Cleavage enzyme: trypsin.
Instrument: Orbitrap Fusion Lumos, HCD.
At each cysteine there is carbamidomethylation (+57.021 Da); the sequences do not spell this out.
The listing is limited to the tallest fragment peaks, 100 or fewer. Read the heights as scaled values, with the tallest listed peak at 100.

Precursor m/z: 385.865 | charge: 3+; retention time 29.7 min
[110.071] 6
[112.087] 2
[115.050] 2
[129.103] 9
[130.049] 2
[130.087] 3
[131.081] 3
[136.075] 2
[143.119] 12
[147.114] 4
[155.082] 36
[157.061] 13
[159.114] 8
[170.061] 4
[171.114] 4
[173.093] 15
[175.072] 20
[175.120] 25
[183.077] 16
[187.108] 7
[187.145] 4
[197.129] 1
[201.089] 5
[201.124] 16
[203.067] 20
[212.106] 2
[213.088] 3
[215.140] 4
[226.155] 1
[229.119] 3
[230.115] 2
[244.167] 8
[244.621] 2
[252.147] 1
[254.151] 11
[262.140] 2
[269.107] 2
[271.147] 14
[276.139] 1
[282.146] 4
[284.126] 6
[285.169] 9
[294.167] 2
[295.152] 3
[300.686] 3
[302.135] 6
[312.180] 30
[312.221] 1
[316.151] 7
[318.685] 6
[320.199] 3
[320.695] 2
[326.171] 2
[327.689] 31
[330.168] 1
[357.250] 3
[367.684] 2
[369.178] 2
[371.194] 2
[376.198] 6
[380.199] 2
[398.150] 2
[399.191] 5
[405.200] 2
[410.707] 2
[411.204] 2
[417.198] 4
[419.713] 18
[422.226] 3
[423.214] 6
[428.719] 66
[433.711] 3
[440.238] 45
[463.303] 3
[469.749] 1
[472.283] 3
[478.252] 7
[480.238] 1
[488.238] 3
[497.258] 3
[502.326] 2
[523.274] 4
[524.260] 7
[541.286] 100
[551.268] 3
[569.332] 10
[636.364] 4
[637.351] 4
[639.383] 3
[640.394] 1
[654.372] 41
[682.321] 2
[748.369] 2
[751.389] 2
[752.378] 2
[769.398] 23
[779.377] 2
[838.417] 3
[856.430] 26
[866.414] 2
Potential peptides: {"EAVSDLTQHR": 0.99}
Formula: C47H78N16O18; Monoisotopic mass: 1154.5680 Da; Intensity explained: 77%; Cleavages seen: 8 of 9; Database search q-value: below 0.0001; Measured neutral mass: 1154.573 Da; Order taken from the database: E1-A2
Interpreted peaks: [(110.071, "immonium H"), (112.087, "immonium R-NH3"), (143.119, "int. AV-CO"), (159.114, "int. VS-CO"), (171.114, "int. AV"), (173.093, "a2"), (175.072, "int. SD-CO"), (175.120, "y1"), (183.077, "b2-H2O"), (187.108, "int. VS"), (187.145, "int. LT-CO"), (197.129, "int. LT-H2O"), (201.089, "b2"), (201.124, "int. DL-CO"), (203.067, "int. SD"), (212.106, "y3-NH3 2+"), (215.140, "int. LT"), (229.119, "int. DL"), (230.115, "int. TQ"), (262.140, "y4-H2O 2+"), (271.147, "y4 2+"), (282.146, "b3-H2O"), (284.126, "int. VSD-H2O"), (294.167, "y2-H2O"), (295.152, "y2-NH3"), (302.135, "int. VSD"), (312.180, "y2"), (316.151, "int. SDL"), (318.685, "y5-H2O 2+"), (327.689, "y5 2+"), (330.168, "int. DLT"), (369.178, "b4-H2O"), (376.198, "y6-H2O 2+"), (417.198, "int. SDLT"), (419.713, "y7-H2O 2+"), (422.226, "y3-H2O"), (423.214, "y3-NH3"), (428.719, "y7 2+"), (440.238, "y3"), (478.252, "y8 2+"), (523.274, "y4-H2O"), (524.260, "y4-NH3"), (541.286, "y4"), (636.364, "y5-H2O"), (654.372, "y5"), (751.389, "y6-H2O"), (752.378, "y6-NH3"), (769.398, "y6"), (838.417, "y7-H2O"), (856.430, "y7")]